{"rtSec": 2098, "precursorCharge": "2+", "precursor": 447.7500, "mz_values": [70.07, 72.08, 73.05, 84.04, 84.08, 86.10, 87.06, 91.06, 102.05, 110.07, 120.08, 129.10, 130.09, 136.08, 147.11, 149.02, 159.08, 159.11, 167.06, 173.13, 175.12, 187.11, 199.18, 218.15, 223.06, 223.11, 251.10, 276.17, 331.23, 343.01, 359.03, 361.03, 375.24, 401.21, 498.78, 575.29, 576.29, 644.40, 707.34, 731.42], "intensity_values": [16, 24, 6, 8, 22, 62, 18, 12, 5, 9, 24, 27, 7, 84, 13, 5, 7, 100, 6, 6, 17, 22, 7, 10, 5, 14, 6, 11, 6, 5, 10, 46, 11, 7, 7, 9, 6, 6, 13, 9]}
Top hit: YSEALLAK
Confidence: secure, 99%
Mods: none
Theoretical neutral mass: 893.4858 Da
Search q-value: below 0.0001
Measured neutral mass: 893.485 Da
Marked peaks: 147.11: y1 +K, 218.15: y2 +A, 331.23: y3 +L, 644.40: y6 +EAL, 731.42: y7 +S, 251.10: b2 +YS, 129.10: y1-H2O, 130.09: y1-NH3, 223.11: a2, 84.04: Imm-E-H2O, 84.08: Imm-K-NH3, 86.10: Imm-L/I, 102.05: Imm-E, 136.08: Imm-Y

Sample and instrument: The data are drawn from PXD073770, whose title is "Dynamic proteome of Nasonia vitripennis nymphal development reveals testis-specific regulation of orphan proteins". Species: Nasonia vitripennis. Peptides were produced with trypsin as the protease. The spectra were recorded on Q Exactive HF.